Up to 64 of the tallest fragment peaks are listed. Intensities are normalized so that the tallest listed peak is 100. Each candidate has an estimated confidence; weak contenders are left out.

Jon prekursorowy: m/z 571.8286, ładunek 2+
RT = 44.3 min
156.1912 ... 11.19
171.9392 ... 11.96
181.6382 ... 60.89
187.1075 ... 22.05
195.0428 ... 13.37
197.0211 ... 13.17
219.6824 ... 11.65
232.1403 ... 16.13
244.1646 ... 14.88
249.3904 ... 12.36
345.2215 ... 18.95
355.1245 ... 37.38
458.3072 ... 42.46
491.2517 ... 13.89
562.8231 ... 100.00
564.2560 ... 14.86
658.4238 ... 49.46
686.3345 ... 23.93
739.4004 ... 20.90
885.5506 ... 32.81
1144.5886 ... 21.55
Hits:
- QENLSLLLGR [0.99]
Elemental formula: C49H87N15O16; Theoretical neutral mass: 1141.6455 Da; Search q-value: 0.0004; Protein match: Histone transcription regulator 3 (HIR3, P47171); Taxon: Saccharomyces cerevisiae
Marked peaks:
232.1403,y2
345.2215,y3
458.3072,y4
658.4238,y6
885.5506,y8
355.1245,b3-NH3
562.8231,parent-H2O^2

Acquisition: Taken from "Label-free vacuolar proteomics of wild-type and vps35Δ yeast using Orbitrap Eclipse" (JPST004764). The sample comes from Saccharomyces cerevisiae. Conditions of this sample: strain: BY4741; material: isolated vacuoles; genotype: vps35 deletion; time: stationary phase. Digestion of the proteins employed trypsin. Mass spectrometer Orbitrap Eclipse, fragmentation HCD.